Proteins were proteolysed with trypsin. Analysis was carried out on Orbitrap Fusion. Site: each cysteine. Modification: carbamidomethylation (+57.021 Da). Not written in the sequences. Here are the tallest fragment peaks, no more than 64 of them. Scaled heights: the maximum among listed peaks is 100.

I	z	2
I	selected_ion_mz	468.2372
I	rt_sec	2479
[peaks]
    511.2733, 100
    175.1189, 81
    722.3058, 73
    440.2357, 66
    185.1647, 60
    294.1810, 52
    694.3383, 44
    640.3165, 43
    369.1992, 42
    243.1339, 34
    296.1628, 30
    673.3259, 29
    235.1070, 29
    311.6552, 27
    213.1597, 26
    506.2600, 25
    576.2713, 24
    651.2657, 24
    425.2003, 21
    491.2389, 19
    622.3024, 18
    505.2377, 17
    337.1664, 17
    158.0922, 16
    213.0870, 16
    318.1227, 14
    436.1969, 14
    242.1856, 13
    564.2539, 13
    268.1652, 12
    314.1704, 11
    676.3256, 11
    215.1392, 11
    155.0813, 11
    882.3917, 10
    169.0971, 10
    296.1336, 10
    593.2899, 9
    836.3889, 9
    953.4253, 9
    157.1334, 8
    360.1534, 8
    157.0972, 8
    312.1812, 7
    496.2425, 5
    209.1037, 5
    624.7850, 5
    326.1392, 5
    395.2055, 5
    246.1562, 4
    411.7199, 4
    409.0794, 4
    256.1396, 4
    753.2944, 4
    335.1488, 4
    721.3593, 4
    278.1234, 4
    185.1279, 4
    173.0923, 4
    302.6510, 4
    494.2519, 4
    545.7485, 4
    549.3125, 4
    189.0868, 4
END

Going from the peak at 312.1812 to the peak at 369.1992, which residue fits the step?
Delta = 57.0180; match: glycine (G) (residue mass 57.0215).

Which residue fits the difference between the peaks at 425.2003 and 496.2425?
A gap of 71.0422 fits alanine (A), residue mass 71.0371.

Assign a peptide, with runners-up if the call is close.
[Gln->pyro-Glu]-QALEAAGHR
Confidence: confident, 99%

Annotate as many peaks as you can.
175.1189 is y1; 312.1812 is y2; 369.1992 is y3; 440.2357 is y4; 511.2733 is y5; 256.1396 is y5^2+; 640.3165 is y6; 296.1628 is b3; 425.2003 is b4; 496.2425 is b5; 158.0922 is y1-NH3; 494.2519 is y5-NH3; 622.3024 is y6-H2O; 311.6552 is y6-H2O^2+; 155.0813 is a2; 268.1652 is a3; 157.1334 is AL-CO internal; 185.1279 is AL internal; 215.1392 is LE-CO internal; 243.1339 is LE internal; 314.1704 is ALE internal
Likely also present: GVSAHANGFQTCR [z=3] - 157.0972 is b2; 335.1488 is y2; 436.1969 is y3; 564.2539 is y4; 882.3917 is y7; 953.4253 is y8